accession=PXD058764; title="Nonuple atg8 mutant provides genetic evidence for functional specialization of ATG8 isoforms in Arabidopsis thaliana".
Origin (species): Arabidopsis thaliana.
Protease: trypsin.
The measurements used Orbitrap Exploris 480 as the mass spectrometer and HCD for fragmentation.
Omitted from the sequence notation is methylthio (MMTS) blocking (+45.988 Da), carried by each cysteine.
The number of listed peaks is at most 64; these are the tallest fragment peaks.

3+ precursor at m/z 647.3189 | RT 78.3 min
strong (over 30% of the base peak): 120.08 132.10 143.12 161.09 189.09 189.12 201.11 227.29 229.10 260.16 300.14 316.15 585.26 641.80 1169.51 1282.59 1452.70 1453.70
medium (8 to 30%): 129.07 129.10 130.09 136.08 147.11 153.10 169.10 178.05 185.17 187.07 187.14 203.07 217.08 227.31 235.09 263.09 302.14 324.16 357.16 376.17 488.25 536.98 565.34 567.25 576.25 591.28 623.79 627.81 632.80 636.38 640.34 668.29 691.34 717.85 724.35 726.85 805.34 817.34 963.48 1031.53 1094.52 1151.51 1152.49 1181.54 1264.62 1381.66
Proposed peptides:
- TSSETSSHPPGTIVAPMAGL (good, 90%)
PTMs: none
Calculated monoisotopic mass: 1938.9357 Da
Specificity: one end was not made by the enzyme
Explained peaks: y1 = 132.10; a2 = 161.09; b2 = 189.09; y2 = 189.12; y3 = 260.16; int(APM) = 300.14; int(PMAG) = 357.16; y5 = 488.25; int(PPGTIV) = 565.34; b12-H2O++ = 576.25; b12++ = 585.26; b13-H2O++ = 632.80; b13++ = 641.80; b14++ = 691.34; b15-H2O++ = 717.85; b15++ = 726.85; b8 = 817.34; b12-H2O = 1151.51; b12 = 1169.51; b13 = 1282.59; b14 = 1381.66; b15 = 1452.70; b15 M+1 = 1453.70